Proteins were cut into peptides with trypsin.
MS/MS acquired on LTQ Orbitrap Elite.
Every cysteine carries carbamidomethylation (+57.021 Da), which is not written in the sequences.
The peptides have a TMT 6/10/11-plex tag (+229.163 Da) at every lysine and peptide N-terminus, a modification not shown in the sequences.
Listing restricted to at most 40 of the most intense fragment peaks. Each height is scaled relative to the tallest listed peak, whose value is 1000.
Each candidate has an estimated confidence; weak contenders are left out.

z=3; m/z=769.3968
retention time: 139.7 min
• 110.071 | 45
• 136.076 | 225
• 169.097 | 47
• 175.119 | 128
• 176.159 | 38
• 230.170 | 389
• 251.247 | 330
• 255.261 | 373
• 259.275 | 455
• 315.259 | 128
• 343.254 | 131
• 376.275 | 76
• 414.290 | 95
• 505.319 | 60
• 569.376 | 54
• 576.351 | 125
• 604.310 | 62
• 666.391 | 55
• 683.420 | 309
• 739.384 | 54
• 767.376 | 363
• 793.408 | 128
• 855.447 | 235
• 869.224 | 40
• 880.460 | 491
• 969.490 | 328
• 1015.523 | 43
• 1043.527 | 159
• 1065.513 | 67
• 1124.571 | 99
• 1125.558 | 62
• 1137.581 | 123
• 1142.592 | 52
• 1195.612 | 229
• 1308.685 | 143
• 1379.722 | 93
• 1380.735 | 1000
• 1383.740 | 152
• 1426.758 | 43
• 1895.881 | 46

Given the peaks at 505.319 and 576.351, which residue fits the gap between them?
Delta = 71.032; match: alanine (A) (residue mass 71.037).

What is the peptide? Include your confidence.
TTDGYLYVVSNAGCAEK - confident

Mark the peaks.
Y immonium 136.076 | intact tag 230.170 | y1 376.275 | y2 505.319 | y3 576.351 | b4 604.310 | a5 739.384 | b5 767.376 | y5 793.408 | b6 880.460 | a7 1015.523 | b7 1043.527 | y8 1065.513 | b8-H2O 1124.571 | b8 1142.592